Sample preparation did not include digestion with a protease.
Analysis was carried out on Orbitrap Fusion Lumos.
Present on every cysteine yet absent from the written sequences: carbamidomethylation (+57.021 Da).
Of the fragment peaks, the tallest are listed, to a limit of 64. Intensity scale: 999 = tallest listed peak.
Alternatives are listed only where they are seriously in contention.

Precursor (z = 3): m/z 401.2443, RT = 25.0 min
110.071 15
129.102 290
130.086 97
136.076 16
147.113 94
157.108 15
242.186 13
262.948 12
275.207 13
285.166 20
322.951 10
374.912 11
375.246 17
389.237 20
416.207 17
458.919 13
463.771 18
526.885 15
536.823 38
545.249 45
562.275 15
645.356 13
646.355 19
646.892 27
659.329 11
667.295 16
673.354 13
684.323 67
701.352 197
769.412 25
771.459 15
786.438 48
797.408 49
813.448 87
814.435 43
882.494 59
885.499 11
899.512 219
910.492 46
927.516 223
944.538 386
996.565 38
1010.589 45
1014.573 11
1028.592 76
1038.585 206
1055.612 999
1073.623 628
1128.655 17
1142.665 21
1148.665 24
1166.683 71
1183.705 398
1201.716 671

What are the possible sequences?
1. RQMERILKK (confidence 0.99)

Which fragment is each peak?
b8 at 1055.612, prec at 1201.716, y1-H2O at 129.102, b7 at 927.516, b8-NH3 at 1038.585, b5 at 701.352, y1-NH3 at 130.086, y1 at 147.113, y8-NH3 at 1028.592, b5-NH3 at 684.323, b6-NH3 at 797.408, a6 at 786.438, b7-NH3 at 910.492, b4 at 545.249, b6 at 814.435, b2 at 285.166, b3 at 416.207, y2 at 275.207, a5 at 673.354

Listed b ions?
b2, b3, b4, b5, b6, b7 and b8.

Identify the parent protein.
Protein FAM32A (FAM32A, Q9Y421), residues 72 to 80.

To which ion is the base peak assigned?
Ion: b8. m/z: 1055.612. Corresponds to the first 8 residues (RQMERILK), charge 1+.